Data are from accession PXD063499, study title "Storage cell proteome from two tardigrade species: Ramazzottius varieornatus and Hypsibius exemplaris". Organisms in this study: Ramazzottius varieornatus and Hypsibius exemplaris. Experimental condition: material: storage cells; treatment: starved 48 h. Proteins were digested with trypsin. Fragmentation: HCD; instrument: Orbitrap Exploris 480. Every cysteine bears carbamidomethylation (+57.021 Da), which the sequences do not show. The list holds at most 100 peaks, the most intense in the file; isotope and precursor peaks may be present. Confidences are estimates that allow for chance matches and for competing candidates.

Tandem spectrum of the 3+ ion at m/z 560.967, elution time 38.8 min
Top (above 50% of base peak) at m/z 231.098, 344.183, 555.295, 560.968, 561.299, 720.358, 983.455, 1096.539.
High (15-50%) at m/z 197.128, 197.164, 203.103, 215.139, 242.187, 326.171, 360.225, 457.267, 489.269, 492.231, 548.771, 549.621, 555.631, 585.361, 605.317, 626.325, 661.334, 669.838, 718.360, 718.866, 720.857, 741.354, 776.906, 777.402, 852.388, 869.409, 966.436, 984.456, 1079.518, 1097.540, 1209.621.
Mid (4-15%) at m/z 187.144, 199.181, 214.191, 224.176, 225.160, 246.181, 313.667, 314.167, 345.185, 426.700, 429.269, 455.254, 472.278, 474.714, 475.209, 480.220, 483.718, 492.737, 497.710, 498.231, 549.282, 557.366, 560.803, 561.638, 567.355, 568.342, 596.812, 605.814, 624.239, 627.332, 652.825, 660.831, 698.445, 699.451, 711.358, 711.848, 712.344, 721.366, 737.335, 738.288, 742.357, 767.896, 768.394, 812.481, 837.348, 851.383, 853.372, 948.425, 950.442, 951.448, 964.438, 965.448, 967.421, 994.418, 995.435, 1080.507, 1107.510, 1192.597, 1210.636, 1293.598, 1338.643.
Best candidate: KLTEIINQDHENVK (0.99)
Modified residues: none
Molecular formula: C72H121N21O25
Monoisotopic mass: 1679.8842 Da
Cleavages seen: 13 of 13
From protein: Glycerol-3-phosphate dehydrogenase [NAD(+)] (RvY_17629-1, A0A1D1W2T2)
Organism: Ramazzottius varieornatus
Observed mass: 1679.879 Da
Order not shown by the fragments: none
Interpreted peaks:
- y8, 983.46
- int. TE, 231.10
- int. LTE, 344.18
- precursor+++ M+1, 561.30
- y9, 1096.54
- precursor-NH3+++, 555.30
- precursor+++, 560.97
- y12++, 720.36
- y5, 626.33
- b5, 585.36
- y10++, 605.32
- y6, 741.35
- y8 M+1, 984.46
- int. LTE-H2O, 326.17
- int. TE-CO, 203.10
- y9 M+1, 1097.54
- y12++ M+1, 720.86
- y7, 869.41
- y13++, 776.91
- precursor-NH3+++ M+1, 555.63
- y4, 489.27
- y8++, 492.23
- b2, 242.19
- y9++, 548.77
- y13++ M+1, 777.40
- y10, 1209.62
- int. LT, 215.14
- b12++, 718.36
- y7-NH3, 852.39
- y9-NH3, 1079.52
- y8-NH3, 966.44
- b12++ M+1, 718.87
- b11++, 661.33
- y3, 360.23
- y11++, 669.84
- int. LT-H2O, 197.13
- int. LTEI, 457.27
- b4, 472.28
- y12-NH3++, 711.85
- precursor+++ M+2, 561.64
- y5 M+1, 627.33
- y10++ M+1, 605.81
- b13++, 767.90
- b2-H2O, 224.18
- b2-NH3, 225.16
- b13++ M+1, 768.39
- y5++, 313.67
- y6 M+1, 742.36
- y7-NH3++, 426.70
- y10-NH3, 1192.60
- a5, 557.37
- b6, 698.45
- int. LT-CO, 187.14
- y2, 246.18
- y8-H2O, 965.45
- y12++ M+2, 721.37
- b5-NH3, 568.34
- y11-H2O++, 660.83
- y11, 1338.64
- a2, 214.19
- y5++ M+1, 314.17
- y12-NH3++ M+1, 712.34
- b5-H2O, 567.36
- y8++ M+1, 492.74
- b10++, 596.81
- b4-NH3, 455.25
- int. LTE M+1, 345.19
- int. HENV, 480.22
- y12-H2O++, 711.36
- b11-NH3++, 652.83
- b7, 812.48
- y8-NH3++, 483.72
- b6 M+1, 699.45